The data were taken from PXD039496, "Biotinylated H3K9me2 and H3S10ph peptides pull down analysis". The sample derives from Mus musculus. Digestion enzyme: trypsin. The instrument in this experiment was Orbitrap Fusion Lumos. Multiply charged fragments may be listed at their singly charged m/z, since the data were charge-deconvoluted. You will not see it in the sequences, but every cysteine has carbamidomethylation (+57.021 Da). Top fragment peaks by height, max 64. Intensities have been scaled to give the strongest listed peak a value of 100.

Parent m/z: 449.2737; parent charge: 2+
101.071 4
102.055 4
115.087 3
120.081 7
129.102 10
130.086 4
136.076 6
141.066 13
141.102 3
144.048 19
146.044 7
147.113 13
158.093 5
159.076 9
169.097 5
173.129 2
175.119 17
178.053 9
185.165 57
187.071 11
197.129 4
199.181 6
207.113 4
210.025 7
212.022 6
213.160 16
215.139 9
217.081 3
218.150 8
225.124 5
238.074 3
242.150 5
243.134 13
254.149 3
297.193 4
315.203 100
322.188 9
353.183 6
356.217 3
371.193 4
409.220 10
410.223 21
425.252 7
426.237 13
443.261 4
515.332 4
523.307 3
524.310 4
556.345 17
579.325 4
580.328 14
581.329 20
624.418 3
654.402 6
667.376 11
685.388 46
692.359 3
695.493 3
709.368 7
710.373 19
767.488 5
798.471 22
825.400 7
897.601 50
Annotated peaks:
  147.113 y1
  218.150 y2
  315.203 y3
  443.261 y4
  556.345 y5
  685.388 y6
  798.471 y7
  213.160 b2
  129.102 y1-H2O
  130.086 y1-NH3
  297.193 y3-H2O
  425.252 y4-H2O
  426.237 y4-NH3
  667.376 y6-H2O
  185.165 a2
  141.102 int(PA-CO)
  169.097 int(PA)
  215.139 int(LE-CO)
  225.124 int(LE-H2O)
  242.150 int(LQ)
  243.134 int(LE)
  353.183 int(ELQ-H2O)
  356.217 int(LEL)
  371.193 int(ELQ)
  101.071 imm. Q
  102.055 imm. E
Rank 1: VLELQPAK, probability 0.99
Modified residues: none | Theoretical neutral mass: 896.5331 Da | Error: -0.3 ppm | Matched intensity: 54% | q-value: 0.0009